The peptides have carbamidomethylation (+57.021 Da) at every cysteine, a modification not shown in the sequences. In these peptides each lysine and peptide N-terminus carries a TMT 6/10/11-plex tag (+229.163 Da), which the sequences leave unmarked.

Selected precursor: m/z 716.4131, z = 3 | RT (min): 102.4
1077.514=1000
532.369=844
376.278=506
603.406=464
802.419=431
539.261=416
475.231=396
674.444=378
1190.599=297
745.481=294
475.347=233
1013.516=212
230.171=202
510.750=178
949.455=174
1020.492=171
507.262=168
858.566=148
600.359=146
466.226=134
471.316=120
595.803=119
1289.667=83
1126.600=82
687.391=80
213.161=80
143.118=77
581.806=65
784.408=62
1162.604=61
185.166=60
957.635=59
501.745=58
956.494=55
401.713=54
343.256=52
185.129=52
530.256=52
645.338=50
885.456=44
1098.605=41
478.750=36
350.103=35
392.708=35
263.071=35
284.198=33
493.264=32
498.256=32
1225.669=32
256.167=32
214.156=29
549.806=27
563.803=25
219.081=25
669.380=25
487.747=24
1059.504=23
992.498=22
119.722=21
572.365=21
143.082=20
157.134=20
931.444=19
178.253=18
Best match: LQESDM[+15.9949]AGIVLAAAGVK - 99%
Modified residues: oxidation on M6; Molecular formula: C88[13C]8H165N21[15N]2O29S; Theoretical neutral mass: 2146.2073 Da; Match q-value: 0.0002; Precursor neutral mass: 2146.217 Da
Peak annotations: 143.082 is internal AA, 157.134 is internal LA-CO, 185.129 is internal LA, 185.166 is internal IV-CO, 213.161 is internal IV, 219.081 is internal M[+15.9949]A, 230.171 is whole tag, 256.167 is internal LAA, 263.071 is internal DM[+15.9949], 284.198 is internal VLA, 343.256 is b1+, 350.103 is internal SDM[+15.9949], 376.278 is y1+, 471.316 is b2+, 475.347 is y2+, 532.369 is y3+, 572.365 is a3+, 600.359 is b3+, 603.406 is y4+, 669.380 is b4-H2O+, 674.444 is y5+, 687.391 is b4+, 745.481 is y6+, 784.408 is b5-H2O+, 802.419 is b5+, 858.566 is y7+, 885.456 is b6-CH4SO+, 931.444 is b6-H2O+, 949.455 is b6+, 956.494 is b7-CH4SO+, 957.635 is y8+, 992.498 is a7+, 1013.516 is b8-CH4SO+, 1020.492 is b7+, 1059.504 is b8-H2O+, 1077.514 is b8+, 1126.600 is b9-CH4SO+, 1162.604 is a9+, 1190.599 is b9+, 1225.669 is b10-CH4SO+, 1289.667 is b10+

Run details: The sample was taken from Desulfitobacterium hafniense DCB-2. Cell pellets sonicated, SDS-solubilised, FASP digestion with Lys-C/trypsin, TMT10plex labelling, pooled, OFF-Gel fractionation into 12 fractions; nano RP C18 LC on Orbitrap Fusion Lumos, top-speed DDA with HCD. Conditions of this sample: strain: DCB-2; material: cells; extract: OFF-Gel peptide fraction; fraction: 02. Peptides were produced with trypsin as the protease. Run on Orbitrap Fusion Lumos, fragmented with HCD.